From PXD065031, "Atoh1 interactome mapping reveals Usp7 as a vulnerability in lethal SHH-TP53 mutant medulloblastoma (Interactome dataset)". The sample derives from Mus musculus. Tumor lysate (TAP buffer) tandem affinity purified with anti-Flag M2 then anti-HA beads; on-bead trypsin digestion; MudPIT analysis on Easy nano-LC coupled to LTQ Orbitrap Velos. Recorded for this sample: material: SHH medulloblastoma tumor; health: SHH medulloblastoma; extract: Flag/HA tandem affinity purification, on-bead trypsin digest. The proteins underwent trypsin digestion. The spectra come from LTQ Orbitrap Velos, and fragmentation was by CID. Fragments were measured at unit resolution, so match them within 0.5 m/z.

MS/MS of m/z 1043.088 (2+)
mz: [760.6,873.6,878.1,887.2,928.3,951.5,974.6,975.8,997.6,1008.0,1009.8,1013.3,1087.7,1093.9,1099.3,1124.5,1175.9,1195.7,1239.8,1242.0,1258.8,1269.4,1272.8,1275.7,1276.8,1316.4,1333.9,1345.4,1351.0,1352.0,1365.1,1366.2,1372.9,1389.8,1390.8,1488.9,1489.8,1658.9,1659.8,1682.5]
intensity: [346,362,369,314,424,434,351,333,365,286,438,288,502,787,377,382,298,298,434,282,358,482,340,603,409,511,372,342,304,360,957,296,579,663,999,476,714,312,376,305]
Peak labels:
- 760.6: y6+
- 873.6: y7+
- 974.6: y8+
- 1087.7: y9+
- 1275.7: y11+
- 1389.8: y12+
- 1488.9: y13+
- 1658.9: y15+
- 1195.7: b12-NH3+
- 1276.8: y11+ M+1
- 1659.8: y15+ M+1
Ranked matches: {"TLVLGLVNSTLTIEEFHAK": "probable"}
Mods: none | Calculated monoisotopic mass: 2084.1518 Da | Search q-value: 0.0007 | Organism: Mus musculus | Order taken from the database: T1-L4, G5-L6, S9-T10, E14-K19